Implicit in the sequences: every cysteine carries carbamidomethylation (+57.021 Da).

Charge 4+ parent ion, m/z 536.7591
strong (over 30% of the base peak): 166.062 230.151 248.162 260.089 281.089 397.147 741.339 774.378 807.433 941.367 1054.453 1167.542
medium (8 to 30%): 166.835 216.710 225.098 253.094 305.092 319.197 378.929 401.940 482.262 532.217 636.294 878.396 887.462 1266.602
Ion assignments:
y2 +TK 248.162
y3 +A 319.197
y4 +Y 482.262
y7 +SGD 741.339
y8 +H 878.396
b1 +[Formyl]-H 166.062
b2 +D 281.089
b7 941.367
b8 +L 1054.453
b9 +I 1167.542
b10 +V 1266.602
b13^2+ +HSG 774.378
y2-H2O 230.151
y6-H2O 636.294
a2 253.094
int HS 225.098
int SGD 260.089
int HSGD 397.147
Rank 1: [Formyl]-HDYRPEDLIVHSGDYATK
Posterior probability: 85%
Competing matches: anything else (15%)
Modified residues: formylation on the N-terminus
Mass error: +4.8 ppm
Protein's organism: Sordaria macrospora

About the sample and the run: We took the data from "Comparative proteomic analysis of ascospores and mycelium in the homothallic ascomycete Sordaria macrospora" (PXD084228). Source organism: Sordaria macrospora. Digestion enzyme: trypsin. Run on Q Exactive HF, fragmented with HCD.